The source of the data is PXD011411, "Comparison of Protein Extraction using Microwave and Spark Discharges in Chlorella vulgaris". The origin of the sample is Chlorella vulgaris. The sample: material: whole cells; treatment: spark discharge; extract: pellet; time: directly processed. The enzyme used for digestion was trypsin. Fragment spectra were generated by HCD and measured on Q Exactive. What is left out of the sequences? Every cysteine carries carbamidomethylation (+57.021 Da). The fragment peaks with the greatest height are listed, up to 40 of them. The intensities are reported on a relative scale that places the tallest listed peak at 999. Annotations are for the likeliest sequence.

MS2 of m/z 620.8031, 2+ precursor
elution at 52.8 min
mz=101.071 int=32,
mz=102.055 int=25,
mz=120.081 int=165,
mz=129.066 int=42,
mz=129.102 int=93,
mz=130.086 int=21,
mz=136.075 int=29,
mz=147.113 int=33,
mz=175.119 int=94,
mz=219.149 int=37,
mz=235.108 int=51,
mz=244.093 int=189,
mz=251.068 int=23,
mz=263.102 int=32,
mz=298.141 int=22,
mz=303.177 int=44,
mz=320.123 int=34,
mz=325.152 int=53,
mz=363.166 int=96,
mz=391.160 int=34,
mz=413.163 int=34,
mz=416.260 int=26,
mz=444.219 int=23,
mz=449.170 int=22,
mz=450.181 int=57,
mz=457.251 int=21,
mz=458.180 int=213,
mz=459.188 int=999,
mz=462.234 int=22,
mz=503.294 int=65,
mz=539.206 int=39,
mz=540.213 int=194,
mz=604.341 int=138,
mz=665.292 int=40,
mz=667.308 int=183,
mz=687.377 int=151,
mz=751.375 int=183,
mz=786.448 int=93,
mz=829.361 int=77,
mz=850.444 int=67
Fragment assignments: 101.071 -> a2; 120.081 -> immonium F; 129.066 -> b2; 175.119 -> y1; 244.093 -> b3; 303.177 -> y2; 320.123 -> GDF internal; 363.166 -> a4; 391.160 -> b4; 416.260 -> y3; 503.294 -> y4; 604.341 -> y5; 687.377 -> y6-CH4SO; 751.375 -> y6; 786.448 -> y7-CH4SO; 850.444 -> y7
Candidate: AGDFVM[+15.9949]TSIQR
Conf.: 99%
Alternatives: -
Modified residues: oxidation on M6
Chemical formula: C52H85N15O18S
Theoretical neutral mass: 1239.5918 Da
Precursor error: -0.1 ppm
Explained intensity: 38%
From protein: Uncharacterized protein (D9Q98_005393, A0A9D4TLV7)
Location: 122-132
Taxon: Chlorella vulgaris
Measured neutral mass: 1239.592 Da
Order taken from the database: A1-G2